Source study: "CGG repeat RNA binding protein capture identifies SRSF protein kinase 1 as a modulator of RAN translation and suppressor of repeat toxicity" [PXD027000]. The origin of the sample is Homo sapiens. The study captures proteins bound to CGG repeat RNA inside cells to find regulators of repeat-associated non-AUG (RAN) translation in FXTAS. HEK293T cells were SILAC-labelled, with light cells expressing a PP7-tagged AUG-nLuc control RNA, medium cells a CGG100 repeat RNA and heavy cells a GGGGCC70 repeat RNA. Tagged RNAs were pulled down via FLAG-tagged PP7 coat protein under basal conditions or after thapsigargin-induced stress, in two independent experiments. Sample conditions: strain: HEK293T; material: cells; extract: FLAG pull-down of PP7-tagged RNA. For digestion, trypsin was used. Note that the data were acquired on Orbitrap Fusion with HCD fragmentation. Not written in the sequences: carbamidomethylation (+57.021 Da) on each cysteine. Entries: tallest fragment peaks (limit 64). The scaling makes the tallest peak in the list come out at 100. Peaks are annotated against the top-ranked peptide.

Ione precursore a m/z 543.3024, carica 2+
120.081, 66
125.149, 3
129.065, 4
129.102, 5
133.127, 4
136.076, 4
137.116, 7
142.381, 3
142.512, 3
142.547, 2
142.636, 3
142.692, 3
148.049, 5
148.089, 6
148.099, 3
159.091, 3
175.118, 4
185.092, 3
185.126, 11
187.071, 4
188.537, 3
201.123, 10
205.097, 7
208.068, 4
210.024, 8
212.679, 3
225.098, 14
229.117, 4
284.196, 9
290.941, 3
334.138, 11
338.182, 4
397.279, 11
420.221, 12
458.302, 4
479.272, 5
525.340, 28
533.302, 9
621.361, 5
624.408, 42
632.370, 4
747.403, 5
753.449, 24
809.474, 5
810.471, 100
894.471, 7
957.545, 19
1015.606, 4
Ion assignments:
y7	810.471
F immonium	120.081
y5	624.408
y4	525.340
y6	753.449
y8	957.545
y1	185.126
y3	397.279
FGE internal	334.138
EV-CO internal	201.123
y2	284.196
FG internal	205.097
y8^2+	479.272
EV internal	229.117
b2	129.065
GE internal	187.071
Call: GAFGEVQLVR[Label:13C(6)15N(4)]
Confidence: near certain, 99%
Modifications: a heavy SILAC label on R10
Error: -0.2 ppm
Explained intensity: 70%
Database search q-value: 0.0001
Measured neutral mass: 1084.590 Da